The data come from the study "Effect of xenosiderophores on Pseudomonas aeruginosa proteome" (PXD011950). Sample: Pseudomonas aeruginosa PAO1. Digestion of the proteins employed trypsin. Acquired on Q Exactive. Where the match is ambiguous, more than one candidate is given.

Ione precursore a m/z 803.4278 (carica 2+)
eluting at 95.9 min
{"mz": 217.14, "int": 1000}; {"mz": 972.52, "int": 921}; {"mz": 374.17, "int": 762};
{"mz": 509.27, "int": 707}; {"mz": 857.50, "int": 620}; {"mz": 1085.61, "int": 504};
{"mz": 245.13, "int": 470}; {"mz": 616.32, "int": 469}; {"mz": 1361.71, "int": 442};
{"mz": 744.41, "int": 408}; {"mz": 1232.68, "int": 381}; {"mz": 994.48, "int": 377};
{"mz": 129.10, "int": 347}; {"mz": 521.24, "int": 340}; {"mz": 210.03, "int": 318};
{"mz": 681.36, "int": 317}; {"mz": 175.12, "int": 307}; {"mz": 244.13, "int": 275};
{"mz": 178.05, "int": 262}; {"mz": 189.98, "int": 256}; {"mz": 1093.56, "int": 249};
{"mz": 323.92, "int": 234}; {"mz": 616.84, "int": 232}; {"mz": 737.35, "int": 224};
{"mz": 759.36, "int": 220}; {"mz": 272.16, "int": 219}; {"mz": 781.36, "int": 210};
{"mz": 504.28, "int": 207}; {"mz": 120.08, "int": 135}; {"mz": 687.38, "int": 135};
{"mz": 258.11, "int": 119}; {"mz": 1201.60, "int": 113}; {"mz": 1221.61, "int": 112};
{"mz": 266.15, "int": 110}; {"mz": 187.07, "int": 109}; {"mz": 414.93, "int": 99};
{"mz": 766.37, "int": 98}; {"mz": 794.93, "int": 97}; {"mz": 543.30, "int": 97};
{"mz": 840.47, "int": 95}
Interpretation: MIEFIDLKNQQAR (confident, 99%)
PTMs: none
Cleavages seen: 8 of 12
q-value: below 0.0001
From protein: UDP-2-acetamido-2-deoxy-3-oxo-D-glucuronate aminotransferase (wbpE, Q9HZ76)
Residues the ladder does not order: M1-I2, N9-A12
Peaks accounted for:
ion	m/z
a2	217.14
y8	972.52
b3	374.17
y7	857.50
y9	1085.61
b2	245.13
y5	616.32
y11	1361.71
y6	744.41
y10	1232.68
b4	521.24
y11(2+)	681.36
y1	175.12
y10(2+)	616.84
immonium F	120.08
y7-NH3	840.47